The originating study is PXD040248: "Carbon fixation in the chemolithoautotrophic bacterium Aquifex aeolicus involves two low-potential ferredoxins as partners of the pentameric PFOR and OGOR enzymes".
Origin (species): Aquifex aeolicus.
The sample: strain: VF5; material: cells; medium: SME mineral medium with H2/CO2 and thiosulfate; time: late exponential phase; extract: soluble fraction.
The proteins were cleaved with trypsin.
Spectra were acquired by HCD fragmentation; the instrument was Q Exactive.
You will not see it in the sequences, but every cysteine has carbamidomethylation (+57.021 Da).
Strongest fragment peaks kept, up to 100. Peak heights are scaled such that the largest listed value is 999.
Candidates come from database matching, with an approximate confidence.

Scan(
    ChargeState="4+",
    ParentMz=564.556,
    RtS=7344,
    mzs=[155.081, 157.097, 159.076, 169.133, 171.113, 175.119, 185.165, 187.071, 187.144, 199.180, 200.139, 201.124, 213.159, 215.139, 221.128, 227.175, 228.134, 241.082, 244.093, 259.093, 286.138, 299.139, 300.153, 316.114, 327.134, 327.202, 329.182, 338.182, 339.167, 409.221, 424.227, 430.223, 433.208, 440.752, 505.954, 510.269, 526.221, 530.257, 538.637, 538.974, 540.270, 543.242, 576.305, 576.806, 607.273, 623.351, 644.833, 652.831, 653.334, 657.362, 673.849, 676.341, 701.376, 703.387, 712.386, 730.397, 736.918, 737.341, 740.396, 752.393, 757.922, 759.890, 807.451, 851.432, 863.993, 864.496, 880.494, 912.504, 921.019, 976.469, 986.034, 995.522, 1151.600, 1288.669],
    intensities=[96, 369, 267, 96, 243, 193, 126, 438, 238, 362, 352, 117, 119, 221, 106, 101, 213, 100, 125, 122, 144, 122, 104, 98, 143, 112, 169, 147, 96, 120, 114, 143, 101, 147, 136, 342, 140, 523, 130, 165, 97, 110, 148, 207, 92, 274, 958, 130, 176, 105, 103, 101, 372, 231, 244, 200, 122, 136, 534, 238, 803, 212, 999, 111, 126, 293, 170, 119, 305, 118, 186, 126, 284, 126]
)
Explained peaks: b2 at 157.10 | int GE-CO at 159.08 | y1 at 175.12 | int LV-CO at 185.17 | int GE at 187.07 | int LT-CO at 187.14 | int LI-CO at 199.18 | int NL-CO at 200.14 | int LV at 213.16 | int LT at 215.14 | int LI at 227.18 | int NL at 228.13 | int EE-H2O at 241.08 | int EN at 244.09 | int EE at 259.09 | b3 at 286.14 | int GEE at 316.11 | int NLV at 327.20 | y2 at 338.18 | y3 at 409.22 | y11+++ at 430.22 | y7++ at 440.75 | y4 at 510.27 | y14+++ at 538.64 | y14+++ 13C at 538.97 | y10++ at 576.31 | y10++ 13C at 576.81 | y5 at 623.35 | y11++ at 644.83 | y17+++ at 657.36 | y12++ at 701.38 | y6 at 752.39 | y13++ at 757.92 | y14++ at 807.45 | y15++ at 863.99 | y7 at 880.49 | y16-NH3++ at 912.50 | y16++ at 921.02 | y8 at 995.52 | y10 at 1151.60 | y11 at 1288.67
Best hit: VGEENLVLIHGVDKELTAYR
Reliability: 0.99
Elemental formula: C100H163N27O32
Share of listed intensity explained: 65%
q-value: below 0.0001
Taxon: Aquifex aeolicus
Observed mass: 2254.195 Da
Order not shown by the fragments: V1-G2, G11-V12